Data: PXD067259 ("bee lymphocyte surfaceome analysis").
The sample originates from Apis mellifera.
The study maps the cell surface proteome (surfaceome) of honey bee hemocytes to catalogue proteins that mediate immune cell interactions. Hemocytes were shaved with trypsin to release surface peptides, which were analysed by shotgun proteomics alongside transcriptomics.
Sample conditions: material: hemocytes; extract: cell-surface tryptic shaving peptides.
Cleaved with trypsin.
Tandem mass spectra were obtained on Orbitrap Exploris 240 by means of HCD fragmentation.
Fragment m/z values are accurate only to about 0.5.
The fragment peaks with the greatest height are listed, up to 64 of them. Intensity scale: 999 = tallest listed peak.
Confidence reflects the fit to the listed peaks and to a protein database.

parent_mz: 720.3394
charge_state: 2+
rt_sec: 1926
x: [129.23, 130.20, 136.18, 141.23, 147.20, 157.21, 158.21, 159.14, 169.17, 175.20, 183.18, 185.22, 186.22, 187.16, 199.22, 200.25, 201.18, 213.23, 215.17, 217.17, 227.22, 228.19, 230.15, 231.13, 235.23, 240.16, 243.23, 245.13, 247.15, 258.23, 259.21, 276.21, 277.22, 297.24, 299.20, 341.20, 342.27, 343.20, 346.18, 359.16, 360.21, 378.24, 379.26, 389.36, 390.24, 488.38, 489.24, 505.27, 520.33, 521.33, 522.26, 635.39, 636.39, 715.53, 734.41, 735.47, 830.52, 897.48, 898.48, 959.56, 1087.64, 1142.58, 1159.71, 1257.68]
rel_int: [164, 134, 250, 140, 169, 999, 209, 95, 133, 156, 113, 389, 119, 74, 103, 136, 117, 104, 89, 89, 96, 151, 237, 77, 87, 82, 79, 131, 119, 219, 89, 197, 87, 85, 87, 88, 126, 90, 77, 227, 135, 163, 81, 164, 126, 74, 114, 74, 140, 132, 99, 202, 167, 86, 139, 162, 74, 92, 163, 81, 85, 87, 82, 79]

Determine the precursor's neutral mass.
1438.664 Da, where the mass equals 2 times (m/z − 1.00728).

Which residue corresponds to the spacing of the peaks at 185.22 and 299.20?
Observed 113.98, residue mass 114.04, matched to asparagine (N).

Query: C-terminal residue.
Residue: lysine (K).

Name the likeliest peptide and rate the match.
ALNDEYVDMIEK, very strong

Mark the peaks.
y1-H2O at 129.23 | Imm-Y at 136.18 | y1 at 147.20 | a2 at 157.21 | b2 at 185.22 | y2-H2O at 258.23 | y2 at 276.21 | b3 at 299.20 | y3 at 389.36 | y4 at 520.33 | y5 at 635.39 | y6 at 734.41 | y7 at 897.48

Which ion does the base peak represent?
m/z 157.21 is assigned as a2, that is, the first 2 residues (AL), charge 1+, minus CO.

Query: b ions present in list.
b2 and b3.

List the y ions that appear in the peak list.
y1, y2, y3, y4, y5, y6 and y7.

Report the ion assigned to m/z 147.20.
The peak at m/z 147.20 comes from y1, that is, the last residue (K), charge 1+.